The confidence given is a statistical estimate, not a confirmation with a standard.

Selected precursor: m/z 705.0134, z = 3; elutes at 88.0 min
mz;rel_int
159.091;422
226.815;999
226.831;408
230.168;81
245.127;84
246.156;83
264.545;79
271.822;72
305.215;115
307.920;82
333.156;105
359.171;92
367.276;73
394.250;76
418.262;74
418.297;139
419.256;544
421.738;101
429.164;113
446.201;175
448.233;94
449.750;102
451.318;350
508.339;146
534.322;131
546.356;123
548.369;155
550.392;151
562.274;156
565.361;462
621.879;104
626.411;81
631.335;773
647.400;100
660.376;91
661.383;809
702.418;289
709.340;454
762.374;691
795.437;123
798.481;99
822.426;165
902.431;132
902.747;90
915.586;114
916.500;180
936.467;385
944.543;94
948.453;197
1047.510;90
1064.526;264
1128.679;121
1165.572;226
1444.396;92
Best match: (+304.21)-NPDMWTQNLFNAMAR
Est. probability: 99%
Monoisotopic mass: 2112.0206 Da
Error: -1.0 ppm
Order not shown by the fragments: P2-D3, A12-M13, A14-R15
Identified fragments: 246.156 = y2, 448.233 = y4, 562.274 = y5, 709.340 = y6, 822.426 = y7, 936.467 = y8, 1064.526 = y9, 1165.572 = y10, 419.256 = b1, 631.335 = b3, 762.374 = b4, 948.453 = b5, 333.156 = internal FNA, 159.091 = immonium W, 305.215 = whole tag

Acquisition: The proteins were cleaved with trypsin. MS used: Orbitrap Fusion Lumos.